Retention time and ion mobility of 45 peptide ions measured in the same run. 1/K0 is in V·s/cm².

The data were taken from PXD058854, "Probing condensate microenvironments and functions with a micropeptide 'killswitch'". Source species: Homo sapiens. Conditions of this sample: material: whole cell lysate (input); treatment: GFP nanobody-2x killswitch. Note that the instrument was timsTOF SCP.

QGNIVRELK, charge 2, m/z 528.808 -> 1/K0 0.862, RT 17.8 min
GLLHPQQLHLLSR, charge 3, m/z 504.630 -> 1/K0 0.812, RT 34.5 min
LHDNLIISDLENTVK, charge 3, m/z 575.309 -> 1/K0 0.806, RT 44.8 min
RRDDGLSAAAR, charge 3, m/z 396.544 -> 1/K0 0.762, RT 11.3 min
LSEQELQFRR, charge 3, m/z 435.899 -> 1/K0 0.718, RT 24.5 min
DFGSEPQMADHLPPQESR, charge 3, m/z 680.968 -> 1/K0 0.855, RT 29.0 min
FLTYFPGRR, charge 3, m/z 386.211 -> 1/K0 0.744, RT 31.3 min
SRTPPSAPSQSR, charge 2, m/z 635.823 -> 1/K0 0.927, RT 11.1 min
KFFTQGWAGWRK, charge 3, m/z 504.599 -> 1/K0 0.798, RT 32.9 min
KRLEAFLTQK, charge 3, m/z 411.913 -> 1/K0 0.734, RT 21.8 min
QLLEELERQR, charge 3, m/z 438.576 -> 1/K0 0.754, RT 30.4 min
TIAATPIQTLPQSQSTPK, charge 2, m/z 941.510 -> 1/K0 1.149, RT 32.4 min
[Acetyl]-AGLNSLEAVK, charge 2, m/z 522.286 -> 1/K0 0.848, RT 37.8 min
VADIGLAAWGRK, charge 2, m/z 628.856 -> 1/K0 0.992, RT 33.6 min
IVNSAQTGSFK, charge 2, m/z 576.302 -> 1/K0 0.888, RT 16.9 min
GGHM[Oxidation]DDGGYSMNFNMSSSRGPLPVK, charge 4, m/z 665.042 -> 1/K0 0.938, RT 35.5 min
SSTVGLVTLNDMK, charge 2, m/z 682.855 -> 1/K0 0.973, RT 37.9 min
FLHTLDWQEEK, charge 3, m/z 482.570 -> 1/K0 0.770, RT 32.8 min
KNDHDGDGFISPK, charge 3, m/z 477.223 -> 1/K0 0.793, RT 15.7 min
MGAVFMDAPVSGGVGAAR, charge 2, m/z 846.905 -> 1/K0 1.074, RT 40.0 min
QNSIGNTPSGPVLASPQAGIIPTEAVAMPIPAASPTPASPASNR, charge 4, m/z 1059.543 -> 1/K0 1.185, RT 53.6 min
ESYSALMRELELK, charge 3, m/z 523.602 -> 1/K0 0.819, RT 43.5 min
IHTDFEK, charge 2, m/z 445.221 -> 1/K0 0.817, RT 14.3 min
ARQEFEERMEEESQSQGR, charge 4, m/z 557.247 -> 1/K0 0.828, RT 18.7 min
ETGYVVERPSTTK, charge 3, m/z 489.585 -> 1/K0 0.817, RT 16.6 min
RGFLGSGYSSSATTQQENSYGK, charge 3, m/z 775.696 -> 1/K0 1.010, RT 25.5 min
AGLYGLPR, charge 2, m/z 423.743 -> 1/K0 0.762, RT 29.3 min
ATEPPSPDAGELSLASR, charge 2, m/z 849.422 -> 1/K0 1.077, RT 31.1 min
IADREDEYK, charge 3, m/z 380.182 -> 1/K0 0.702, RT 11.5 min
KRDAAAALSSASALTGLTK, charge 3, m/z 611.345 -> 1/K0 0.855, RT 33.4 min
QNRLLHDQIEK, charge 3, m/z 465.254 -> 1/K0 0.771, RT 15.3 min
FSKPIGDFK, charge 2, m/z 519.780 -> 1/K0 0.864, RT 22.5 min
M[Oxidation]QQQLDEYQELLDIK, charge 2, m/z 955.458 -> 1/K0 1.148, RT 45.7 min
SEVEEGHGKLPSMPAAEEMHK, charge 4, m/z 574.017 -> 1/K0 0.877, RT 23.9 min
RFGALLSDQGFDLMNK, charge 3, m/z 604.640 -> 1/K0 0.808, RT 45.2 min
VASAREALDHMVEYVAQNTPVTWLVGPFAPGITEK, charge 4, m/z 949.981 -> 1/K0 0.995, RT 63.2 min
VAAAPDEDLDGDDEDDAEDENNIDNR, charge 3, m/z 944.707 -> 1/K0 1.040, RT 25.2 min
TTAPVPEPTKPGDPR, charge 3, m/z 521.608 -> 1/K0 0.815, RT 18.8 min
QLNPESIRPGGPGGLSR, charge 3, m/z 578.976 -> 1/K0 0.844, RT 28.0 min
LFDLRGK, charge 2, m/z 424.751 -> 1/K0 0.795, RT 23.3 min
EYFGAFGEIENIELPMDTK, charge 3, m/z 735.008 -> 1/K0 0.920, RT 56.9 min
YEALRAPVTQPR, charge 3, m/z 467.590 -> 1/K0 0.788, RT 22.7 min
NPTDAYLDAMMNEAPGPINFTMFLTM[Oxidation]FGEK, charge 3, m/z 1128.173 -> 1/K0 1.142, RT 63.9 min
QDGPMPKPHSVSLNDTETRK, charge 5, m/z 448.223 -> 1/K0 0.797, RT 19.0 min
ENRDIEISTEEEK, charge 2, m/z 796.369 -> 1/K0 1.021, RT 17.6 min